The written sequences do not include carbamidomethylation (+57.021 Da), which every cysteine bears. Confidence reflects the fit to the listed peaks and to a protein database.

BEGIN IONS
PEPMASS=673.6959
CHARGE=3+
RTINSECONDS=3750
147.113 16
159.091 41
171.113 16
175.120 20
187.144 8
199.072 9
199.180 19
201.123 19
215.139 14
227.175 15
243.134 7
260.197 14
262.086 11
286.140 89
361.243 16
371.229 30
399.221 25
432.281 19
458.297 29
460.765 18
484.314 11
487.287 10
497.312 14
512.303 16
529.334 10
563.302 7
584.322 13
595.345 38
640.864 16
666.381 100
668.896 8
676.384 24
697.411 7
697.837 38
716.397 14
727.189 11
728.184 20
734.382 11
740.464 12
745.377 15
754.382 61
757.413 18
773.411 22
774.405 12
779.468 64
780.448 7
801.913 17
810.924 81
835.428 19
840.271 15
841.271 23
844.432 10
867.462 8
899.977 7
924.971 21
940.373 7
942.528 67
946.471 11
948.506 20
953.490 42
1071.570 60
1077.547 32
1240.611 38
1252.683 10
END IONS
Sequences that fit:
  KGGFKDTTLEYLAYATLK (confident, 99%)
Mods: none; Molecular formula: C94H147N21O28; Theoretical neutral mass: 2018.0724 Da; Precursor error: -3.3 ppm; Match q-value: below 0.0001; Protein match: 3-ketoacyl-CoA thiolase (SMACR_07268, A0A8S8ZS70); Species: Sordaria macrospora; Measured neutral mass: 2018.066 Da; Stretches of unproven order: K1-T7
Marked peaks: y6 = 666.381, y8 = 942.528, y7 = 779.468, y9 = 1071.570, y5 = 595.345, b11 = 1240.611, b10 = 1077.547, b9 = 948.506, y4 = 432.281, b8 = 835.428, y3 = 361.243, y1 = 147.113, y2 = 260.197, y10-NH3²⁺ = 584.322, b7 = 734.382

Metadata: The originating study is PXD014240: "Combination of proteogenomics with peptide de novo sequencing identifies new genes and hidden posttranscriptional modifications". Taxon: Sordaria macrospora. The sample: strain: R19027 (wild type); genotype: wild type; genome: PRJNA391581; material: mycelium; time: 7 days; medium: BMM liquid medium; method: trypsin digestion, pH 8. Digestion of the proteins employed trypsin.